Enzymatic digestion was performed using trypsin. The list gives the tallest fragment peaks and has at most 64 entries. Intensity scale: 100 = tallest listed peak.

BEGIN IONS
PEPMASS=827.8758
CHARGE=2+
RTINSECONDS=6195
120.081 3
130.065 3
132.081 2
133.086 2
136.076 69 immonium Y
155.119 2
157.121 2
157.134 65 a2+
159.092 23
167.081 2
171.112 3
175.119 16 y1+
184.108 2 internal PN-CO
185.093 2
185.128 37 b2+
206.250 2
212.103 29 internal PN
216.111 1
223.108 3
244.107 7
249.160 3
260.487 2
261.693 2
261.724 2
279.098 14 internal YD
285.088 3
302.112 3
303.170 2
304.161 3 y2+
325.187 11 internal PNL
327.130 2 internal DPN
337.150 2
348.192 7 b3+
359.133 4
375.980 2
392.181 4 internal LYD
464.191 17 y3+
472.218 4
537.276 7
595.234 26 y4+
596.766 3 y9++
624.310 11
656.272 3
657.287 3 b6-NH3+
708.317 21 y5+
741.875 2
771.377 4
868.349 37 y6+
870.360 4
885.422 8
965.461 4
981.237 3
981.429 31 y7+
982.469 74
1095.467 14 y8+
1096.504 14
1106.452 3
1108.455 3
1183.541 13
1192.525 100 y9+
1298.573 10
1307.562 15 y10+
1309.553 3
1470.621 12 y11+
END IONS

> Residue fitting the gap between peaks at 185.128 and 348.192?
Spacing 163.064 -> tyrosine (Y), residue mass 163.063.

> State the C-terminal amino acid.
R = arginine.

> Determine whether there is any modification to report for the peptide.
Yes, carbamidomethylation on C8 and carbamidomethylation on C11.

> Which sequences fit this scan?
ALYDPNLC[Carbamidomethyl]IMC[Carbamidomethyl]ER (99%)
Another precursor seems to contribute: IGWDSNPNFSGTGFR [z=2] - b2+ 171.112, b4+ 472.218, y5+ 537.276, y6+ 624.310, y7+ 771.377, y8+ 885.422, y9+ 982.469, y11+ 1183.541, y12+ 1298.573